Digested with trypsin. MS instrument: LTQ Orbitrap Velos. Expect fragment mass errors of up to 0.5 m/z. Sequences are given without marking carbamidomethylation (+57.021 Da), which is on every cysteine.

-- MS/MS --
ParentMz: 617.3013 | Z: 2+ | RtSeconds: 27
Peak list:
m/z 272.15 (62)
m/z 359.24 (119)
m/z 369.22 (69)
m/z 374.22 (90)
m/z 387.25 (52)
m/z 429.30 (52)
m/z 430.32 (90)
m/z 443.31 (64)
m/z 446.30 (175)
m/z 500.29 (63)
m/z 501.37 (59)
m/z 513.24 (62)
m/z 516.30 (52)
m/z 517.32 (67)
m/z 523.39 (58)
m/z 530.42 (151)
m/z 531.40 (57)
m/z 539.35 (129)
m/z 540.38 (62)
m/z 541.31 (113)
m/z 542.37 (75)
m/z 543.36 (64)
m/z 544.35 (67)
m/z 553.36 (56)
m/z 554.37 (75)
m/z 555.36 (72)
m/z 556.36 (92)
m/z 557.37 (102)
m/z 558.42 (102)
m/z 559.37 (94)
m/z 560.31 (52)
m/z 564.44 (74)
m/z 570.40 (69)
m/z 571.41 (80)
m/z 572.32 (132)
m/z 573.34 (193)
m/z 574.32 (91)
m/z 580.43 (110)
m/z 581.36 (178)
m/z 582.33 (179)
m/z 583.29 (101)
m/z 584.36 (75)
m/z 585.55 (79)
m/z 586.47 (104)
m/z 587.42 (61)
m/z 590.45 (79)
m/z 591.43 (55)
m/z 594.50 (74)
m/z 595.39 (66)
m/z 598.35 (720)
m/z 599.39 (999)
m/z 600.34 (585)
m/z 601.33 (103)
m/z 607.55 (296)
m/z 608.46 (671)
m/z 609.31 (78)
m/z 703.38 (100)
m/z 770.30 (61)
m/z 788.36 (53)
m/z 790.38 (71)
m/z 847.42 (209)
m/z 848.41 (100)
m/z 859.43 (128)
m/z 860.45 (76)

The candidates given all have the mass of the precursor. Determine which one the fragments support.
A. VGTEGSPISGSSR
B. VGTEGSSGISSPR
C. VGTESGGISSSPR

B. Matched b and y ions stand at 6 for A, 11 for B and 9 for C.

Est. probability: 0.99
Marked peaks:
  272.15 y2
  359.24 y3
  446.30 y4
  559.37 y5
  703.38 y7
  790.38 y8
  847.42 y9
  539.35 y11^2
  387.25 b4
  788.36 b9
  429.30 y4-NH3
  541.31 y5-H2O
  598.35 y6-H2O
  599.39 y6-NH3
  369.22 b4-H2O
  513.24 b6-H2O
  770.30 b9-H2O
  608.46 precursor-H2O^2
  848.41 y9 isotope